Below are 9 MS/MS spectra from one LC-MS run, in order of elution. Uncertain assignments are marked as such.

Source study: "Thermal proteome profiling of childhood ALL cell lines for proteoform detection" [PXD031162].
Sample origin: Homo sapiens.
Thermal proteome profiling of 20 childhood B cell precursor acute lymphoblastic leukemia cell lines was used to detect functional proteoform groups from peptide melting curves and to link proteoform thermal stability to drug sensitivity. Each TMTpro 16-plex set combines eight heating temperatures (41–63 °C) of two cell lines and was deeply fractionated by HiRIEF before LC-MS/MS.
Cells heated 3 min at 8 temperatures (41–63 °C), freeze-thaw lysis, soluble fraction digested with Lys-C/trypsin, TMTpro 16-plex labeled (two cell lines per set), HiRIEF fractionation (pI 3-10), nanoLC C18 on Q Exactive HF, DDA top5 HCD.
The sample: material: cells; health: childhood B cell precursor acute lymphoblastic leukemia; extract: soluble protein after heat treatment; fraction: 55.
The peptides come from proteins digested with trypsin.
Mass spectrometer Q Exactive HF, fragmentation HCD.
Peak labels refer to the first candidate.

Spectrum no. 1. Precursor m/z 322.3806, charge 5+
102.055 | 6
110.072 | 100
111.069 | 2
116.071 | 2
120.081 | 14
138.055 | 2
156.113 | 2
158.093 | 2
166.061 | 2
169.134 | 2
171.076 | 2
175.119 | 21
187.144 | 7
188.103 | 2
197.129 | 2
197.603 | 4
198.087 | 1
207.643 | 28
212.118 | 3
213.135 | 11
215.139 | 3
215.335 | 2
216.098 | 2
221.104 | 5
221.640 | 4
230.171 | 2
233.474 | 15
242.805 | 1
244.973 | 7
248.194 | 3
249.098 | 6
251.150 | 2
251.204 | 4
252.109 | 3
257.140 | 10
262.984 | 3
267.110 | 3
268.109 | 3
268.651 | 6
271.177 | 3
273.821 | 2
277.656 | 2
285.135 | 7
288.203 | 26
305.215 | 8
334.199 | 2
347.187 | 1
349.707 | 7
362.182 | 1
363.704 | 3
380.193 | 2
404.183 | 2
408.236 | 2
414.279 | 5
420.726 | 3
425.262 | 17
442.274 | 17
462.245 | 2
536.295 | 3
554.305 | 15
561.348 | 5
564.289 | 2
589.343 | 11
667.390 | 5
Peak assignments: y1 +R (175.119), y2 +L (288.203), y3 +H (425.262), y3^2 (213.135), y4 +E (554.305), y4^2 (277.656), y5 +L (667.390), y5^2 (334.199), b1 +[TMTpro]-H (442.274), b1^2 (221.640), b2 +F (589.343), b3^2 +H (363.704), b3^3 (242.805), b4^2 +N (420.726), y1-NH3 (158.093), y2-NH3 (271.177), y3-NH3 (408.236), y4-H2O (536.295), y4-H2O^2 (268.651), b5-H2O^2 (462.245), a1 (414.279), a2 (561.348), TL-CO internal (187.144), NT-CO internal (188.103), TL-H2O internal (197.129), NT-H2O internal (198.087), TL internal (215.139), NT internal (216.098), EH-H2O internal (249.098), HL internal (251.150), HN internal (252.109), FH-CO internal (257.140), EH internal (267.110), FH internal (285.135), LEH-H2O internal (362.182), LEH internal (380.193), imm E (102.055), imm H (110.072), imm F (120.081), intact tag (305.215)
What it could be:
1) [TMTpro]-HFHNTLEHLR (prob. 99%)
Modifications: a TMTpro tag on the N-terminus
Precursor error: +0.8 ppm
Source protein: Vacuolar protein sorting-associated protein 35 (VPS35, Q96QK1)
Protein positions: 769-778
Species: Homo sapiens

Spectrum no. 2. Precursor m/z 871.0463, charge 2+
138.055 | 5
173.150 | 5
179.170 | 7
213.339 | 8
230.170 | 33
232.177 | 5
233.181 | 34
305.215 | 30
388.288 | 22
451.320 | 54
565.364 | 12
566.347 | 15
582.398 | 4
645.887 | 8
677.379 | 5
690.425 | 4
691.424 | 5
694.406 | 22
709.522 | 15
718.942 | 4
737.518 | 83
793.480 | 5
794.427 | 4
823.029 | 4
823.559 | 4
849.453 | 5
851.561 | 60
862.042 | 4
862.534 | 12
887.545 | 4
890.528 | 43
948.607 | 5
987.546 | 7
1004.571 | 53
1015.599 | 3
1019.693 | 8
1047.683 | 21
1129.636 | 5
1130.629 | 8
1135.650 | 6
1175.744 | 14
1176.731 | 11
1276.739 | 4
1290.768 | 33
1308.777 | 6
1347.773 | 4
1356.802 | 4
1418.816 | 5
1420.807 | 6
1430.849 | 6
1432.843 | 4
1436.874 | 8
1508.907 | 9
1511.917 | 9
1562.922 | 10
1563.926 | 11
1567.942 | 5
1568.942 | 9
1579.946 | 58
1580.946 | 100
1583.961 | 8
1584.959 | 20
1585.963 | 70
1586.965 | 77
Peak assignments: y1 +K[TMTpro] (451.320), y2 +D (566.347), y3 +Q (694.406), y4 +V (793.480), y5 +P (890.528), y6 +N (1004.571), b1 +[TMTpro]-K[TMTpro] (737.518), b2 +N (851.561), b3 +P (948.607), b4 +V (1047.683), b5 +Q (1175.744), b6 +D (1290.768), b6^2 (645.887), y3-NH3 (677.379), y6-NH3 (987.546), a1 (709.522), a2 (823.559), a4 (1019.693), p-H2O^2 (862.042), p-NH3^2 (862.534), intact tag (305.215)
What it could be:
1) [TMTpro]-K[TMTpro]NPVQDK[TMTpro] (prob. 99%)
Modifications: a TMTpro tag on the N-terminus, a TMTpro tag on K1 and a TMTpro tag on K7
Precursor error: +3.7 ppm
Source protein: Intermembrane lipid transfer protein VPS13C (VPS13C, Q709C8)
Protein positions: 2357-2363
Species: Homo sapiens

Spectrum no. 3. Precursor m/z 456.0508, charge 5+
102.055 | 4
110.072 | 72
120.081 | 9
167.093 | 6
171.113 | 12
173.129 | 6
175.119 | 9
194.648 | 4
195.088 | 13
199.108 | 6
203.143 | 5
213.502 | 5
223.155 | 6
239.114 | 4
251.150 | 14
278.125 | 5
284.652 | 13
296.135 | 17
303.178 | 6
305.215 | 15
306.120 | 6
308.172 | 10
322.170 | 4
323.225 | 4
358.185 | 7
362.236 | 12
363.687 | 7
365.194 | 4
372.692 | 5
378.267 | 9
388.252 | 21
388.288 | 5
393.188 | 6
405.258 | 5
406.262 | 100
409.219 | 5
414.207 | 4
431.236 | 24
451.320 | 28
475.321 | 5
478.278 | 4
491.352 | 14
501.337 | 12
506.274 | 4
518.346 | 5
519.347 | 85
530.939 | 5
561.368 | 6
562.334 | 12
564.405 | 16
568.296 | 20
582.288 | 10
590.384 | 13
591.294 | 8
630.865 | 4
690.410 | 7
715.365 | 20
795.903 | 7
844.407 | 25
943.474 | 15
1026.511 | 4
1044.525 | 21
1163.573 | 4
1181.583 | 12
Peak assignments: y1 +R (175.119), y2 +Q (303.178), y3 +Q (431.236), y4 +H (568.296), y4^2 (284.652), y5 +F (715.365), y5^2 (358.185), y6 +E (844.407), y7 +V (943.474), y8 +T (1044.525), y9 +H (1181.583), y9^2 (591.294), b1 +[TMTpro]-T (406.262), b2 +I (519.347), b3 +A (590.384), b11^3 (478.278), y3-NH3 (414.207), y8-H2O (1026.511), y9-H2O (1163.573), y9-H2O^2 (582.288), b2-H2O (501.337), a1 (378.267), a2 (491.352), GH-CO internal (167.093), PT-CO internal (171.113), GH internal (195.088), PT internal (199.108), HL-CO internal (223.155), HT internal (239.114), HL internal (251.150), TGH-H2O internal (278.125), TGH internal (296.135), GHL internal (308.172), PTGH internal (393.188), TGHL internal (409.219), PTGHL internal (506.274), imm E (102.055), imm H (110.072), imm F (120.081), intact tag (305.215)
What it could be:
1) [TMTpro]-TIAPTGHLHTVEFHQQR (prob. 99%)
Modifications: a TMTpro tag on the N-terminus
Precursor error: +1.3 ppm
Source protein: tRNA (adenine(58)-N(1))-methyltransferase catalytic subunit TRMT61A (TRMT61A, Q96FX7)
Protein positions: 124-140
Species: Homo sapiens

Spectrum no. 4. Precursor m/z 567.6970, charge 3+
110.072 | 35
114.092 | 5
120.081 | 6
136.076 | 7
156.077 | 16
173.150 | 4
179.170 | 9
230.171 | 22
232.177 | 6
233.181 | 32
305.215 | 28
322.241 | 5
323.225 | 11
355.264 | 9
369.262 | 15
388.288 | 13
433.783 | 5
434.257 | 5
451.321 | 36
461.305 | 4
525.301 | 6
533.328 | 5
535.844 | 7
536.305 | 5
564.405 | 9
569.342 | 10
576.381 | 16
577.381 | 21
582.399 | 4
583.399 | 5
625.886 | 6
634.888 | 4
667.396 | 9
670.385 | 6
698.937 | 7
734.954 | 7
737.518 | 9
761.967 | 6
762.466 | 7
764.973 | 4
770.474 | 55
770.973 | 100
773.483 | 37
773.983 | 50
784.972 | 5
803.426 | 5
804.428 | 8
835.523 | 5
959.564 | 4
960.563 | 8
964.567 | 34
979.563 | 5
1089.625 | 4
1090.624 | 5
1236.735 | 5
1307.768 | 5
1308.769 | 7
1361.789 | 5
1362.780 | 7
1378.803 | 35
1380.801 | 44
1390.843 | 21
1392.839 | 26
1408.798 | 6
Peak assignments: y1 +K[TMTpro] (451.321), y3 +SE (667.396), y5^2 +SL (434.257), y6 +P (964.567), b1 +[TMTpro]-K[TMTpro] (737.518), b1^2 (369.262), b3^2 +PS (461.305), b6^2 +LSE (625.886), y4-H2O (762.466), intact tag (305.215)
What it could be:
1) [TMTpro]-K[TMTpro]PSLSEK[TMTpro] (prob. 70%)
2) none of these (prob. 30%)

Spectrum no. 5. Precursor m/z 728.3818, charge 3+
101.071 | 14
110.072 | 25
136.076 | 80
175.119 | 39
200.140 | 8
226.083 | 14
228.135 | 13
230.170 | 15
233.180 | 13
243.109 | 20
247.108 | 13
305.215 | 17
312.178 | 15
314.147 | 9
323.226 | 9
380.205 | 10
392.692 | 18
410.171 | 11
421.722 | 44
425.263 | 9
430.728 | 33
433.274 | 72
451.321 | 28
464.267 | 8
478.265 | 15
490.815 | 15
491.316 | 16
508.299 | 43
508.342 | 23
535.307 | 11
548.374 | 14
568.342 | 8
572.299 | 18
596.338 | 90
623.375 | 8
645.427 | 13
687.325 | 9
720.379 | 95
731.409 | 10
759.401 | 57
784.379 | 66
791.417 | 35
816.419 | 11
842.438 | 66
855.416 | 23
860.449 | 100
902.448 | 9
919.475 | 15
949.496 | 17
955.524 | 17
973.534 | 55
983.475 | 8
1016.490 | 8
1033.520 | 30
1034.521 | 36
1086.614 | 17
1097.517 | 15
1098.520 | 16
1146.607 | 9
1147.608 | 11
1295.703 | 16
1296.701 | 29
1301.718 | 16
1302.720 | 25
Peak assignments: y1 +R (175.119), y2 +H (312.178), y3 +L (425.263), y4 +M[Oxidation] (572.299), y5 +D (687.325), y6 +P (784.379), y6^2 (392.692), y7 +A (855.416), y8 +Q (983.475), y9 +N (1097.517), b1 +[TMTpro]-Q (433.274), b2 +Y (596.338), b3 +Y (759.401), b4 +T (860.449), b5 +L (973.534), b6 +L (1086.614), y4-CH4SO (508.299), y6-CH4SO (720.379), y7-CH4SO (791.417), y8-CH4SO (919.475), y9-CH4SO (1033.520), y10-CH4SO (1146.607), b4-H2O (842.438), b5-H2O (955.524), a2 (568.342), a3 (731.409), LN-CO internal (200.140), LN internal (228.135), NQ internal (243.109), NQA internal (314.147), imm Q (101.071), imm H (110.072), imm Y (136.076), intact tag (305.215), y9-CH4SO iso1 (1034.521), y9 iso1 (1098.520), y10-CH4SO iso1 (1147.608)
What it could be:
1) [TMTpro]-QYYTLLNQAPDM[Oxidation]LHR (prob. 99%)
Modifications: a TMTpro tag on the N-terminus and oxidation on M12
Precursor error: +3.2 ppm
Source protein: Ras GTPase-activating protein-binding protein 1 (G3BP1, Q13283)
Protein positions: 18-32
Species: Homo sapiens

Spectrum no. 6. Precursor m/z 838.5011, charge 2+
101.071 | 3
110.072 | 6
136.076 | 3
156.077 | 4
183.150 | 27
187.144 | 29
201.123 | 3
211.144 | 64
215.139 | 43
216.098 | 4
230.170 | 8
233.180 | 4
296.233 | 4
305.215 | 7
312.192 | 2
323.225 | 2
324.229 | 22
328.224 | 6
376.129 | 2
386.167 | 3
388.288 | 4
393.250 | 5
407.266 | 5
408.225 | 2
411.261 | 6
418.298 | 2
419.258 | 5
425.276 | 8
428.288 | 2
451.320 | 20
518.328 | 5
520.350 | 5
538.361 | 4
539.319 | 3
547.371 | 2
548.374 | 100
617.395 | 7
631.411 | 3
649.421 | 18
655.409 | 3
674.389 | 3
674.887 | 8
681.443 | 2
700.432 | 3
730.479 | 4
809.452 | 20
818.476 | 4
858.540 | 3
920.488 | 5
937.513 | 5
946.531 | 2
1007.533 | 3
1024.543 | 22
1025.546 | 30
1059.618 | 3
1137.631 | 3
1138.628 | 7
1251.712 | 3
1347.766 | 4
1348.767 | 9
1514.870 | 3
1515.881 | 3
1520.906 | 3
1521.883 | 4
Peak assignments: y1 +K[TMTpro] (451.320), y3 +GF (655.409), y4 +Y (818.476), y5 +Q (946.531), y6 +L (1059.618), b1 +[TMTpro]-N (419.258), b2 +V (518.328), b3 +V (617.395), b4 +L (730.479), b5 +Q (858.540), imm Q (101.071), imm Y (136.076), intact tag (305.215)
What it could be:
1) [TMTpro]-NVVLQYGFK[TMTpro] (prob. 90%)
Modifications: a TMTpro tag on the N-terminus and a TMTpro tag on K9
Precursor error: -4.6 ppm
Source protein: Carnosine N-methyltransferase (CARNMT1, Q8N4J0)
Protein positions: 366-374
Species: Homo sapiens

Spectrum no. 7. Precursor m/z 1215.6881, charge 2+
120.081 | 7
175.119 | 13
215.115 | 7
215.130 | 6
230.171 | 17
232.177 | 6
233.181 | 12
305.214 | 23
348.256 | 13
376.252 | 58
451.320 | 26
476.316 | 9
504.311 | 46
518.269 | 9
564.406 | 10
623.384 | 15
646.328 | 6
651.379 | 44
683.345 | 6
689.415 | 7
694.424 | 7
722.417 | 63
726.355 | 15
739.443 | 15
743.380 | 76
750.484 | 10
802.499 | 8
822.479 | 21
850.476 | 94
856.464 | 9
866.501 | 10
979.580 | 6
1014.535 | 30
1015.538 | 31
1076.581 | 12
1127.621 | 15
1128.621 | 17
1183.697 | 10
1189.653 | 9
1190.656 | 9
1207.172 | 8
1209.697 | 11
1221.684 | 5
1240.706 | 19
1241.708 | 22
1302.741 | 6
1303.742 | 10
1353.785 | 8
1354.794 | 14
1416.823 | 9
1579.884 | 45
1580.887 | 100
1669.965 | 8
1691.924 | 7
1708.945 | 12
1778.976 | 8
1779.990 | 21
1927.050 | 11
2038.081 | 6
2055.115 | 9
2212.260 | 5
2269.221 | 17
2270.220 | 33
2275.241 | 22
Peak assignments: y1 +K[TMTpro] (451.320), y2 +L (564.406), y3 +W (750.484), y7 (1209.697), b5 (866.501), b6 +I (979.580), b8 +NQ (1221.684), b4-CH4SO (689.415), b5-CH4SO (802.499), p-CH4SO^2 (1183.697), p-NH3^2 (1207.172), intact tag (305.214)
What it could be:
1) [TMTpro]-M[Oxidation]STLLINQPQYAWLK[TMTpro] (prob. 80%)
2) none of these (prob. 20%)

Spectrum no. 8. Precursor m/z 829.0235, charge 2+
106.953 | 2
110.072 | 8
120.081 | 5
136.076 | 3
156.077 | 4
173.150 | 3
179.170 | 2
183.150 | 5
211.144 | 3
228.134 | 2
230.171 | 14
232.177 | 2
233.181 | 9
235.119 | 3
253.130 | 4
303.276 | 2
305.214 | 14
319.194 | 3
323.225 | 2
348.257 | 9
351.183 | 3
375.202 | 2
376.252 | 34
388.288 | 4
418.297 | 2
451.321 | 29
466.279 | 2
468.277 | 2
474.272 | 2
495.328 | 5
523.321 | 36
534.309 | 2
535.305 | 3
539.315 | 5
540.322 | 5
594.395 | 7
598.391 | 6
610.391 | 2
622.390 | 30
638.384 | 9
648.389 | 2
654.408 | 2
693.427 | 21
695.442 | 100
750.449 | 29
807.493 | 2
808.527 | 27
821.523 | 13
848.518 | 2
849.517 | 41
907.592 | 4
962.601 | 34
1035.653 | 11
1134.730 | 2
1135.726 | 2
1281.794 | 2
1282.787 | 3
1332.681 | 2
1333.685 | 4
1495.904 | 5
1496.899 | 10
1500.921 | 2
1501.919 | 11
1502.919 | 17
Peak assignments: y1 +K[TMTpro] (451.321), y2 +F (598.391), y3 +P (695.442), y4 +L (808.527), y5 +V (907.592), y7 +AG (1035.653), y8 +V (1134.730), y9 +F (1281.794), b1 +[TMTpro]-A (376.252), b2 +F (523.321), b3 +V (622.390), b4 +A (693.427), b5 +G (750.449), b6 +V (849.517), b7 +L (962.601), a1 (348.257), a2 (495.328), a3 (594.395), a6 (821.523), LP-CO internal (183.150), LP internal (211.144), VAG internal (228.134), FVAG internal (375.202), imm F (120.081), intact tag (305.214), y8 iso1 (1135.726), y9 iso1 (1282.787)
What it could be:
1) [TMTpro]-AFVAGVLPFK[TMTpro] (prob. 99%)
Modifications: a TMTpro tag on the N-terminus and a TMTpro tag on K10
Precursor error: +3.9 ppm
Source protein: RNA 3'-terminal phosphate cyclase (RTCA, O00442)
Protein positions: 196-205
Species: Homo sapiens

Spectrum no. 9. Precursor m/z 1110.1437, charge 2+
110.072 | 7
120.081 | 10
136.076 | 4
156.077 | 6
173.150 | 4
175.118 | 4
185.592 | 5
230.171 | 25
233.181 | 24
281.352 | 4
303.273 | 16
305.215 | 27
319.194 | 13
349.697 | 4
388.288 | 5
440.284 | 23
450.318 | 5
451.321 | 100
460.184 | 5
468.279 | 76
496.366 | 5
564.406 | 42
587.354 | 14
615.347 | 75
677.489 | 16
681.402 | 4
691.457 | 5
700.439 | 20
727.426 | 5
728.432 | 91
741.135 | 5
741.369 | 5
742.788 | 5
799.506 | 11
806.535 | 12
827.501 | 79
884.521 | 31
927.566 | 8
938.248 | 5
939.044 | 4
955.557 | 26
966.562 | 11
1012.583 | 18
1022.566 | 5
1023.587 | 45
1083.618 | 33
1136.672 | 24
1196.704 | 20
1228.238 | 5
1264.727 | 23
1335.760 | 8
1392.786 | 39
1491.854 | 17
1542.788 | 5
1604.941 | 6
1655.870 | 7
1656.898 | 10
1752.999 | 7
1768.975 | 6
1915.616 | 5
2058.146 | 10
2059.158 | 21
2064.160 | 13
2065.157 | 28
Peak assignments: y1 +K[TMTpro] (451.321), y2 +L (564.406), y3 +L (677.489), y4 +E (806.535), y5 +C[Carbamidomethyl] (966.562), y6 +G (1023.587), y7 +I (1136.672), y9 +GA (1264.727), y10 +A (1335.760), y11 +G (1392.786), y12 +V (1491.854), y13 +L (1604.941), b1 +[TMTpro]-Y (468.279), b2 +F (615.347), b3 +L (728.432), b4 +V (827.501), b5 +G (884.521), b6 +A (955.557), b7 +G (1012.583), b8 +A (1083.618), b9 +I (1196.704), b12 +GC[Carbamidomethyl]E (1542.788), b13 +L (1655.870), b14 +L (1768.975), a1 (440.284), a2 (587.354), a3 (700.439), a4 (799.506), a6 (927.566), IGC[Carbamidomethyl]E internal (460.184), imm F (120.081), imm Y (136.076), intact tag (305.215)
What it could be:
1) [TMTpro]-YFLVGAGAIGC[Carbamidomethyl]ELLK[TMTpro] (prob. 99%)
Modifications: a TMTpro tag on the N-terminus, carbamidomethylation on C11 and a TMTpro tag on K15
Precursor error: +2.1 ppm
Source protein: Ubiquitin-like modifier-activating enzyme 1 (UBA1, P22314)
Protein positions: 471-485
Species: Homo sapiens